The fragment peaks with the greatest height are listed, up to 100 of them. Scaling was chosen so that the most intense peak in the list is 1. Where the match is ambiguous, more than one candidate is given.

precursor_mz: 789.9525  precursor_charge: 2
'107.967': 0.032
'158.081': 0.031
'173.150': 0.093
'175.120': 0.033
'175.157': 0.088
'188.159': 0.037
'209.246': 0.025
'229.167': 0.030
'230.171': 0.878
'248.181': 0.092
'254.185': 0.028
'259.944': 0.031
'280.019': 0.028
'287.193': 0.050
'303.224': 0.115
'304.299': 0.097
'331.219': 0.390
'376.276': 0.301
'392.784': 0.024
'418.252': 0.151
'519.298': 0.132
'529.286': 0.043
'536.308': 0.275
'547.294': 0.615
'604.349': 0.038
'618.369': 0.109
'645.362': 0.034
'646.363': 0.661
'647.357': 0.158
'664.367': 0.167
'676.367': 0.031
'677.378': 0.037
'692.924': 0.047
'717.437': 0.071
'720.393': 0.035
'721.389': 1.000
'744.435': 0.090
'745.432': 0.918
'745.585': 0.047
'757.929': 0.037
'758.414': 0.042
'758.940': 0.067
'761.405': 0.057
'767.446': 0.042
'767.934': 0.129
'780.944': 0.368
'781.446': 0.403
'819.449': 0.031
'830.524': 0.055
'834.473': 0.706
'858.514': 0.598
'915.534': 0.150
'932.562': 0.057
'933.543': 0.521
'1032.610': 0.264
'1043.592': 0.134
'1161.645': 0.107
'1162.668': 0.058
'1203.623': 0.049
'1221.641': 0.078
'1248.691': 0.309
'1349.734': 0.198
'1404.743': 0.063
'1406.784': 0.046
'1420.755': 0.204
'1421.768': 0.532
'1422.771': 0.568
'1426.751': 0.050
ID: [TMT6plex]-TSEVVIGQC[Carbamidomethyl]K[TMT6plex], confident, 99%
Elemental formula: C62[13C]8H121N15[15N]2O21S; Theoretical neutral mass: 1577.8853 Da; Share of listed intensity explained: 73%; Bond coverage: 9 of 9; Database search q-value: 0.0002; Protein match: Histidine-rich glycoprotein (Hrg, Q99PS8); Position in protein: 95-104; Taxon: Rattus norvegicus; Neutral mass: 1577.890 Da; Order not shown by the fragments: none
Peaks accounted for: 230.171 -> intact tag, 303.224 -> a1, 331.219 -> b1, 376.276 -> y1, 418.252 -> b2, 519.298 -> a3, 529.286 -> b3-H2O, 536.308 -> y2, 547.294 -> b3, 618.369 -> a4, 646.363 -> b4, 664.367 -> y3, 717.437 -> a5, 721.389 -> y4, 745.432 -> b5, 780.944 -> precursor-H2O^2, 781.446 -> precursor-NH3^2, 830.524 -> a6, 834.473 -> y5, 858.514 -> b6, 915.534 -> b7, 933.543 -> y6, 1032.610 -> y7, 1043.592 -> b8, 1161.645 -> y8, 1203.623 -> b9, 1248.691 -> y9

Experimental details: Sample origin: Rattus norvegicus. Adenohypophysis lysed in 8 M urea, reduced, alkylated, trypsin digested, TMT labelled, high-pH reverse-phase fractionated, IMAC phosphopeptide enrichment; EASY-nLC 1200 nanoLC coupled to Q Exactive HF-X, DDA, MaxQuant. For digestion, trypsin was used. Fragmentation method: HCD.